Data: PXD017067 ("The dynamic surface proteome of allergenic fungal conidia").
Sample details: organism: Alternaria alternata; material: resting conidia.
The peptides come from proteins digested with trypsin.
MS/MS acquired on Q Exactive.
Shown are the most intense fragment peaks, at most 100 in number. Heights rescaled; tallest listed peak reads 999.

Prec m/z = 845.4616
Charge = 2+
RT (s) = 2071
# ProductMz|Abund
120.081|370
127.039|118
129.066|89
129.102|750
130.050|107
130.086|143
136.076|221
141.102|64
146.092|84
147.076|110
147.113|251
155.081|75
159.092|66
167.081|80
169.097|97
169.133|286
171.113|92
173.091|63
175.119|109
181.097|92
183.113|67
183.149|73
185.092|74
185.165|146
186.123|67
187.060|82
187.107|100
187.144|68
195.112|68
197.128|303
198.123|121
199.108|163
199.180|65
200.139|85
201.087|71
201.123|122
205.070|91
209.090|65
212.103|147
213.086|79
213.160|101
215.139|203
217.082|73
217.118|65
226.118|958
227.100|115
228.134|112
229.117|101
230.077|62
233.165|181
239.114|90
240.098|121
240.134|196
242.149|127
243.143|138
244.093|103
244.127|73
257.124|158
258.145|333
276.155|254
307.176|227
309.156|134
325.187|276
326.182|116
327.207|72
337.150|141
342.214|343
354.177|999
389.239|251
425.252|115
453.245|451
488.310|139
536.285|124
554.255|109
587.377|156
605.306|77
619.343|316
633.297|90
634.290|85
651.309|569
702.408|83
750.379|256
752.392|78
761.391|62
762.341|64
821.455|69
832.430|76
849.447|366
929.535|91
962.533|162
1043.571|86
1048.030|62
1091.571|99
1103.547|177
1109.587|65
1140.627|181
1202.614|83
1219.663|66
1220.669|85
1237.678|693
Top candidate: VPQQPPNGGLDVVIEK, probability 99%
PTMs: none; Elemental formula: C75H124N20O24; Monoisotopic mass: 1688.9097 Da; Matched intensity: 44%; Backbone bonds with an ion: 12 of 15; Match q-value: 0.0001; Precursor neutral mass: 1688.909 Da; Cleavage: one end was not made by the enzyme; Residues the ladder does not order: V1-P2, G8-L10
Peak labels: y1 147.113; y2 276.155; y3 389.239; y4 488.310; y5 587.377; y6 702.408; y9 929.535; y10 1043.571; y11 1140.627; y12 1237.678; y12++ 619.343; b2 197.128; b3 325.187; b4 453.245; b7 761.391; b11 1103.547; b12 1202.614; y1-H2O 129.102; y1-NH3 130.086; y2-H2O 258.145; y12-H2O 1219.663; b3-H2O 307.176; a2 169.133; a4 425.252; GGL internal 228.134; PPN internal 309.156; PQQ internal 354.177; PPNGGL internal 536.285; PNGGLD internal 554.255; y12-H2O M+1 1220.669